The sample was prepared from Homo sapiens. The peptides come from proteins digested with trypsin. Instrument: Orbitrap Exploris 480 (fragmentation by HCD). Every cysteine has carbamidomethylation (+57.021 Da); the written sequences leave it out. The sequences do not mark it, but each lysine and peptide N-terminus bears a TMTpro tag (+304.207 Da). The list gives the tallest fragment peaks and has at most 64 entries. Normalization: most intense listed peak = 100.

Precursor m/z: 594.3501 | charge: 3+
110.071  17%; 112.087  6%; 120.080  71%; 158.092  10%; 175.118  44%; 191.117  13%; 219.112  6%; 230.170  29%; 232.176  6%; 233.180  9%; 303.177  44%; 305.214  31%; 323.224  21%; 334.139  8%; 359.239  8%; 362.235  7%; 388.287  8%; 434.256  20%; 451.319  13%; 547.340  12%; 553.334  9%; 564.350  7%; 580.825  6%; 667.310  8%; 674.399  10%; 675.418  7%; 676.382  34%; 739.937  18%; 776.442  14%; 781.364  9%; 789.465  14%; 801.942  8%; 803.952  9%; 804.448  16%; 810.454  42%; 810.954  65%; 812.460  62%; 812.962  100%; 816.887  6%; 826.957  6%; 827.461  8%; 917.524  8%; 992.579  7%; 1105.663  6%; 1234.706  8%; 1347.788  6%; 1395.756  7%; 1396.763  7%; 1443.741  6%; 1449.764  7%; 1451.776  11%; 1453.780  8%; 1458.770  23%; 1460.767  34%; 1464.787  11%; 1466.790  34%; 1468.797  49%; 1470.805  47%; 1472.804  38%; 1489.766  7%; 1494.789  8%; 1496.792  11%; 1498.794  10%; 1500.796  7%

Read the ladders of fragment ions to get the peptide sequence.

The neutral mass calculated from the precursor m/z 594.3501 and charge 3+ is 1780.028 Da.

y series from the C-terminal end, starting value H2O + H+ (19.018):
y1 175.118: +156.100 = R
y2 303.177: +128.059 = Q
y 992.579: +689.402 = a stretch of undetermined residues
y 1105.663: +113.084 = L/I
y 1234.706: +129.043 = E
y 1347.788: +113.082 = L/I
Subtracting the last y ion from MH+: 433.25 = E with the terminal +304.21

The b series goes from the N-terminus, and its starting value is a proton (1.007):
b1 434.256: +433.249 = E with the terminal +304.21
b2 547.340: +113.084 = L/I
b3 676.382: +129.042 = E
b4 789.465: +113.083 = L/I
b5 917.524: +128.059 = Q

From b 917.524, y 303.177 and the neutral mass: 561.34 = possibly E + K(+304.21) (order not shown)

Reading, N- to C-terminus: ELELQ(561.34 Da)QR (unresolved stretches are given as masses). Mass does not tell L from I, so L stands for either.

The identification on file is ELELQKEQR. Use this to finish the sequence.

The gap of 561.34 is K(+304.21)E, calculated 561.345.
Calculated mass 1780.034 Da; observed 1780.028 Da.

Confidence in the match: 0.99
Ions assigned:
immonium R-NH3	112.09
y1-NH3+	158.09
y1+	175.12
y2+	303.18
whole tag	305.21
b1+	434.26
b2+	547.34
y6++	553.33
y8++	674.40
b6++	675.42
b3+	676.38
b7++	739.94
b4+	789.47
b5+	917.52
y5+	992.58
y6+	1105.66
y7+	1234.71
y8+	1347.79